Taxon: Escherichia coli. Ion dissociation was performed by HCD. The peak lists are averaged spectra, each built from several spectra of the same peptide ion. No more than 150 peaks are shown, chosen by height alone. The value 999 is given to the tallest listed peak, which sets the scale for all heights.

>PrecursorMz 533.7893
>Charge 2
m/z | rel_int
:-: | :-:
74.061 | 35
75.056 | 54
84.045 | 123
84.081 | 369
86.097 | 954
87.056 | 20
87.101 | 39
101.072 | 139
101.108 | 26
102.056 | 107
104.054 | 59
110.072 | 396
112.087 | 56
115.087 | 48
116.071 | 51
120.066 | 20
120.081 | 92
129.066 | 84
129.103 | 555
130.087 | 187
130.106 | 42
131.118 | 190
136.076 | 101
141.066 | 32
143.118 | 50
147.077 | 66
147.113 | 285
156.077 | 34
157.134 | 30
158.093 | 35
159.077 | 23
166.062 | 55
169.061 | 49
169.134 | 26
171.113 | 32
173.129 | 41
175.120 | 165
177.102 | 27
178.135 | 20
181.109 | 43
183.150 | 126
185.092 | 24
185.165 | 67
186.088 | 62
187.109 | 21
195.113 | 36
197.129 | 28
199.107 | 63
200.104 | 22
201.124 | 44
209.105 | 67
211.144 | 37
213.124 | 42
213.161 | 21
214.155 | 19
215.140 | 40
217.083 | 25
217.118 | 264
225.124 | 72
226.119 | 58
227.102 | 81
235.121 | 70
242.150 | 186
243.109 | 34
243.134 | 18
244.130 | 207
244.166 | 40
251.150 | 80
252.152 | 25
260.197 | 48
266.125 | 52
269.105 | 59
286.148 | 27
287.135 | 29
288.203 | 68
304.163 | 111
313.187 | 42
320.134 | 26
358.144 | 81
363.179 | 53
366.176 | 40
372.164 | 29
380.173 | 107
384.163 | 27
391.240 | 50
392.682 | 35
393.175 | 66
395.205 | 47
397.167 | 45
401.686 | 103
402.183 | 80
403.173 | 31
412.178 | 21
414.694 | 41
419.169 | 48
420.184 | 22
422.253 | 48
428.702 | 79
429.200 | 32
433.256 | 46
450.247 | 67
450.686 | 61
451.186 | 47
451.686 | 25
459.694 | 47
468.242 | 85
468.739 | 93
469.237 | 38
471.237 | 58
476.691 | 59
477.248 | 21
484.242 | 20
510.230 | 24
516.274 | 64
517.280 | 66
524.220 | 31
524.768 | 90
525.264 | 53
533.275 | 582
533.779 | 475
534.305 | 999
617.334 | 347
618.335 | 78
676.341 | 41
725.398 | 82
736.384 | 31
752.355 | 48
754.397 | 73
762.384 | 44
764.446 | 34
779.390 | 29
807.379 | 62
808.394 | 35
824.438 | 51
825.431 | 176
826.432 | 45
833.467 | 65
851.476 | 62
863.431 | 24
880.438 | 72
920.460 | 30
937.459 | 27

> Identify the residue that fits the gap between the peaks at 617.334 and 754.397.
Gap of 137.063 observed, consistent with residue mass 137.059 for histidine (H).

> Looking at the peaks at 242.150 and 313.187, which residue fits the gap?
Gap 71.037: alanine (A), residue mass 71.037.

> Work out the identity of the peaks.
y1 147.113
y2 260.197
y3 391.240
y5 617.334
y6 754.397
y7 825.431
y8++ 477.248
b2 242.150
b3 313.187
b4 450.247
b6 676.341
b7 807.379
b8 920.460
y1-H2O 129.103
y1-NH3 130.087
y6-H2O 736.384
y8-H2O++ 468.242
y8-NH3++ 468.739
b2-NH3 225.124
a2 214.155
a4 422.253
a7 779.390
internal PEM 358.144
imm. E-H2O 84.045
imm. K-NH3 84.081
imm. L/I 86.097
imm. Q 101.072
imm. K 101.108
imm. E 102.056
imm. M 104.054
imm. H 110.072
imm. L/I isotope 87.101
y1-H2O isotope 130.106
y8-NH3++ isotope 469.237
y5 isotope 618.335
b7 isotope 808.394
y7 isotope 826.432

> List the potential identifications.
{"LQAHPEMLK": "very high, 99%"}

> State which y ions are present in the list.
y1, y2, y3, y5, y6, y7 and y8.

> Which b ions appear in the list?
b2, b3, b4, b6, b7 and b8.

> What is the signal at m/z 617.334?
m/z 617.334 represents y5, namely the last 5 residues (PEMLK), charge 1+.